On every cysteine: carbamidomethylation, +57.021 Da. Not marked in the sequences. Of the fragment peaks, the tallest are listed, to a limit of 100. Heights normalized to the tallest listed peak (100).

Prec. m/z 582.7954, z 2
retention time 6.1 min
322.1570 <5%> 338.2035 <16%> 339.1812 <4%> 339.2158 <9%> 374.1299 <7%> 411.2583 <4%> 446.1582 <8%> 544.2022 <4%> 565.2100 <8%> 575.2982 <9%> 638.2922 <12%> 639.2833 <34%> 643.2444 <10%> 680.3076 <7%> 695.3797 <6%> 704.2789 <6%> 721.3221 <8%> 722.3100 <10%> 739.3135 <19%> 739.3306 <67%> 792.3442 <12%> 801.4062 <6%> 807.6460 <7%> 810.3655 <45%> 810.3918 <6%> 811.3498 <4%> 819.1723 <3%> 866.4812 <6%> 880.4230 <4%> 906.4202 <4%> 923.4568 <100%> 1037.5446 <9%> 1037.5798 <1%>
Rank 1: QILATGENYR [fairly high, 90%]
Modified residues: none
Elemental formula: C50H81N15O17
Calculated monoisotopic mass: 1163.5935 Da
Mass error: -14.8 ppm
Share of listed intensity explained: 60%
Bond coverage: 4 of 9
Precursor neutral mass: 1163.576 Da
Residues whose order the peaks leave open: Q1-I2, G6-R10
Peaks accounted for:
338.2035	b_3-NH3
638.2922	y_5
695.3797	b_7-H2O
721.3221	y_6-H2O
722.3100	y_6-NH3
739.3306	y_6
810.3655	y_7
810.3918	b_8-NH3
906.4202	y_8-NH3
923.4568	y_8

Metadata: The specimen is from Mus musculus. The study maps the interaction partners of the meiotic protein TESMIN in mouse testicular germ cells. Transgenic mice expressing TESMIN fused to BioID2 or TurboID, on Tesmin knockout or heterozygous backgrounds, were compared with wild type. Anti-FLAG immunoprecipitation and streptavidin pull-down of biotinylated proteins were followed by mass spectrometry; biotin was supplied in culture medium or by injection. The proteins had been digested by trypsin. Run on timsTOF Pro.